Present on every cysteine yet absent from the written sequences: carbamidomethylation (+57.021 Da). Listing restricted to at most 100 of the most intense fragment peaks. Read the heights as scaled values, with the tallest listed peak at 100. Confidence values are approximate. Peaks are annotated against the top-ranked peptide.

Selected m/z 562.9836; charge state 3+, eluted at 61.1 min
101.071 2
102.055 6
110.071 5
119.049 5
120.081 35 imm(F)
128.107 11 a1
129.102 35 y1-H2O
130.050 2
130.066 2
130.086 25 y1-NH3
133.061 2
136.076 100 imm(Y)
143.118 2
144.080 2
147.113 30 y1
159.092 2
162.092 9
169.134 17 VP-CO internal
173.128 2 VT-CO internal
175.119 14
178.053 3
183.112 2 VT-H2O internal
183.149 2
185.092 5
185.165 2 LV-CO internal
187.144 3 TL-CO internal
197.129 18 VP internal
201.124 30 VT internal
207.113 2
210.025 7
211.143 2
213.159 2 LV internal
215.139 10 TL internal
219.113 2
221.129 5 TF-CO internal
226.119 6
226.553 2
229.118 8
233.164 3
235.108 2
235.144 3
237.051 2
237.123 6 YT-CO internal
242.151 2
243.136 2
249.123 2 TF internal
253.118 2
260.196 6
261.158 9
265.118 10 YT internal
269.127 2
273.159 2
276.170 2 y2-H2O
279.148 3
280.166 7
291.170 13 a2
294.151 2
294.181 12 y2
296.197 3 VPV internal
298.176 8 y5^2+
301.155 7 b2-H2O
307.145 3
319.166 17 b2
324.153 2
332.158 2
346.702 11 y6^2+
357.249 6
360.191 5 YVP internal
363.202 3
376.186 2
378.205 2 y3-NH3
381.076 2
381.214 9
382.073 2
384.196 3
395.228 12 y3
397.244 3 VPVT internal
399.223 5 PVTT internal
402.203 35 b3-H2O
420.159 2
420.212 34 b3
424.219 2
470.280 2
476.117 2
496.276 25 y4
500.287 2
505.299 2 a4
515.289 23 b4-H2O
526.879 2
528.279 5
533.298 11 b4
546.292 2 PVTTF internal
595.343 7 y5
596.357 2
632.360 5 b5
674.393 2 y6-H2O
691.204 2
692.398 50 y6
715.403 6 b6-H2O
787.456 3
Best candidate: [Acetyl]-LYTLVTYVPVTTFK
Estimated confidence: 99%
Modified residues: acetylation on the N-terminus
Formula: C83H127N15O22
Intensity explained: 77%
Protein's organism: Homo sapiens
Precursor neutral mass: 1685.929 Da
Stretches of unproven order: L1-Y2, T6-V8

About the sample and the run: Organism of origin: Homo sapiens. Sample conditions: material: ejaculated spermatozoa. Digestion enzyme: trypsin. Fragmentation by HCD.